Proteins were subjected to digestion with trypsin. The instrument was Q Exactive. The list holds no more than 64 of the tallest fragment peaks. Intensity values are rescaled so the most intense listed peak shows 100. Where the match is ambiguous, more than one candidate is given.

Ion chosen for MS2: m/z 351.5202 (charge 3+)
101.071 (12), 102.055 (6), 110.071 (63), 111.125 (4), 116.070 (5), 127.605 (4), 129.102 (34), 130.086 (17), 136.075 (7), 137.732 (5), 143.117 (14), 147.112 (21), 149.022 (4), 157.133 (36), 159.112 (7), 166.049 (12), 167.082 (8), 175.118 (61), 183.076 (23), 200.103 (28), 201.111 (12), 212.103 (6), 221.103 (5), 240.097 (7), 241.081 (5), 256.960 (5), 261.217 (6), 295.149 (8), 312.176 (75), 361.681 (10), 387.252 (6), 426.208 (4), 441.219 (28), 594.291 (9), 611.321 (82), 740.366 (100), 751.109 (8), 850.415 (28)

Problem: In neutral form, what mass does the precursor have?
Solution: 1051.539 Da, i.e. (m/z − 1.00728) × 3.

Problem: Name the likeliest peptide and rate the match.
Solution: IAQEGLEHR - 0.99

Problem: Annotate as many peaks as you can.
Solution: 101.071 = imm Q, 102.055 = imm E, 110.071 = imm H, 157.133 = a(2), 175.118 = y(1), 200.103 = internal AQ, 295.149 = y(2)-NH3, 312.176 = y(2), 361.681 = y(6)-H2O(2+), 441.219 = y(3), 594.291 = y(5)-NH3, 611.321 = y(5), 740.366 = y(6), 850.415 = y(7)-H2O

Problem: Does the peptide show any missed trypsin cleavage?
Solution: It has none.

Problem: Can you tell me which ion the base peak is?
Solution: The peak at m/z 740.366 comes from y(6), that is, the last 6 residues (EGLEHR), charge 1+.